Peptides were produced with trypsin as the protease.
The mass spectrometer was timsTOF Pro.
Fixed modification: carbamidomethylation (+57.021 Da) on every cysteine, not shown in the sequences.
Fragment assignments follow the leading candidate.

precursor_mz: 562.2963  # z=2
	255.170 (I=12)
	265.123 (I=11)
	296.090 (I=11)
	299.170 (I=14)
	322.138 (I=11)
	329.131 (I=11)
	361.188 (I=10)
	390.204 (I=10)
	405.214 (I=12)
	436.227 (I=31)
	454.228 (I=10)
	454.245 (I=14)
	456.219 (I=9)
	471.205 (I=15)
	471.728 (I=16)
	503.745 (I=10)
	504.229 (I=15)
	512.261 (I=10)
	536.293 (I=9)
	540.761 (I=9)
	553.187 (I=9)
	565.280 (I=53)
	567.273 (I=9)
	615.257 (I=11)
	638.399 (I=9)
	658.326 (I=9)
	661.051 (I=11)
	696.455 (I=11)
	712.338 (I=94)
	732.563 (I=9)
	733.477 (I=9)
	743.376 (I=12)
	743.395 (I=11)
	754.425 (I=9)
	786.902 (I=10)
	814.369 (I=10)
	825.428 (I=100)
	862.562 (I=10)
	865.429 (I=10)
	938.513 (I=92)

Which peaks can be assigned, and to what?
299.17 is b3, 390.20 is internal-LFE, 436.23 is y3, 565.28 is y4, 712.34 is y5, 825.43 is y6, 938.51 is y7

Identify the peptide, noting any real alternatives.
GQILFEFNR, 99%

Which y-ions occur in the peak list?
y3, y4, y5, y6 and y7.

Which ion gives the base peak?
The peak at m/z 825.428 is the ion y6, which here means the last 6 residues (LFEFNR), charge 1+.